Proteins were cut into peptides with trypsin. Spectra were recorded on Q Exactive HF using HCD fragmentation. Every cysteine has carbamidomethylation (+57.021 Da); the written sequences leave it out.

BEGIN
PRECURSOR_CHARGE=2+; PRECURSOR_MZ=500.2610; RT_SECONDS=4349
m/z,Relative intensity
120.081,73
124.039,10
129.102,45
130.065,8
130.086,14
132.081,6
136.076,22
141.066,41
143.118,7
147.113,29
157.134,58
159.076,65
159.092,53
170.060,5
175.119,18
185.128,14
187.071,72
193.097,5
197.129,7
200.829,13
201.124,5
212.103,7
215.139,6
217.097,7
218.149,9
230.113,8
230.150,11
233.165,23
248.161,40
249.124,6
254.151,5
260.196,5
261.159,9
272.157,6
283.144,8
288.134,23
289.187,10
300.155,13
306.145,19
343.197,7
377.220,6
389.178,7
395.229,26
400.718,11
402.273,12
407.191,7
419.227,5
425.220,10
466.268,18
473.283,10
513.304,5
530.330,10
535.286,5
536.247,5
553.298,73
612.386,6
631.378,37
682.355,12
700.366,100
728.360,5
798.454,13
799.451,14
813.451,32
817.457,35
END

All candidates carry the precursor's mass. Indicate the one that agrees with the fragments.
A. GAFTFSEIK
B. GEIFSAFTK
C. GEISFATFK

Option B. The number of matched b and y ions is 2 for A, 9 for B and 7 for C.

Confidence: near certain
Peak identities: 147.113 -> y1, 248.161 -> y2, 395.229 -> y3, 466.268 -> y4, 553.298 -> y5, 700.366 -> y6, 813.451 -> y7, 187.071 -> b2, 300.155 -> b3, 129.102 -> y1-18, 130.086 -> y1-17, 230.150 -> y2-18, 377.220 -> y3-18, 535.286 -> y5-18, 682.355 -> y6-18, 159.076 -> a2, 272.157 -> a3, 233.165 -> int(IF-28), 249.124 -> int(FT), 261.159 -> int(IF), 288.134 -> int(FSA-18), 306.145 -> int(FSA), 407.191 -> int(SAFT), 419.227 -> int(IFSA), 120.081 -> Imm-F